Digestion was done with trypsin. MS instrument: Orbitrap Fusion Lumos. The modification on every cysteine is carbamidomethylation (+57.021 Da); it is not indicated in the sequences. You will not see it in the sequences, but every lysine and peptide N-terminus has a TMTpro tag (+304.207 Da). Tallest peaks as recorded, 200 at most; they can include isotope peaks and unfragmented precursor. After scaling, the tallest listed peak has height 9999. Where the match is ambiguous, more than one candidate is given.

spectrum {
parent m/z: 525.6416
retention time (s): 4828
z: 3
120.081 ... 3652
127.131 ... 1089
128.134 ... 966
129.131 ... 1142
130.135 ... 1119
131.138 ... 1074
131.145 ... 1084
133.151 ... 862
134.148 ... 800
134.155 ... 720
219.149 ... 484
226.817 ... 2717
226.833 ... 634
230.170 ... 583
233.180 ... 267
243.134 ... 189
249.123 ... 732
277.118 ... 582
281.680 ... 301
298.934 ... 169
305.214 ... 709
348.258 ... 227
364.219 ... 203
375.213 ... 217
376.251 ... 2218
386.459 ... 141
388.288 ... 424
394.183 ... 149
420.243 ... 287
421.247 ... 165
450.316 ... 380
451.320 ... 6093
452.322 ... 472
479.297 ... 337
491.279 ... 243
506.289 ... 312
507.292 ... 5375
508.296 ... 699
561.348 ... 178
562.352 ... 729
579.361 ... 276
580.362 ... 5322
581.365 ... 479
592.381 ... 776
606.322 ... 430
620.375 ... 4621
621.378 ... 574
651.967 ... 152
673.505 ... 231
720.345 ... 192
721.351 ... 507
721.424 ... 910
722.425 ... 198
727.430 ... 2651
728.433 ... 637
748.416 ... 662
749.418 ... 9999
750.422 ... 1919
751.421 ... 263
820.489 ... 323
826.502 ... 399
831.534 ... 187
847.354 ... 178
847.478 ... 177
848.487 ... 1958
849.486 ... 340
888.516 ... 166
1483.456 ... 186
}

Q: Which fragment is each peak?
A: 451.320 is y_1 +K, 580.362 is y_2 +E, 727.430 is y_3 +F, 364.219 is y_3^2, 826.502 is y_4 +V, 376.251 is b_1 +A, 507.292 is b_2 +M, 620.375 is b_3 +I, 749.418 is b_4 +E, 848.487 is b_5 +V, 562.352 is y_2-H2O, 281.680 is y_2-H2O^2, 348.258 is a_1, 479.297 is a_2, 592.381 is a_3, 721.424 is a_4, 820.489 is a_5, 243.134 is internal-IE, 249.123 is internal-FE-CO, 277.118 is internal-FE, 120.081 is Imm-F, 305.214 is cleaved tag, 127.131 is reporter, 128.134 is reporter, 129.131 is reporter, 130.135 is reporter, 131.138 is reporter, 131.145 is reporter, 133.151 is reporter, 134.148 is reporter, 134.155 is reporter, 452.322 is y_1 iso1, 508.296 is b_2 iso1, 581.365 is y_2 iso1, 621.378 is b_3 iso1, 722.425 is a_4 iso1, 728.433 is y_3 iso1, 750.422 is b_4 iso1, 751.421 is b_4 iso2, 849.486 is b_5 iso1

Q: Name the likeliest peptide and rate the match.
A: AMIEVFEK
Probability: 99%

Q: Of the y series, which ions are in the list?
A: y1, y2, y3 and y4.

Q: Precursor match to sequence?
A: By calculation the m/z is 525.6418, which means an error of -0.3 ppm.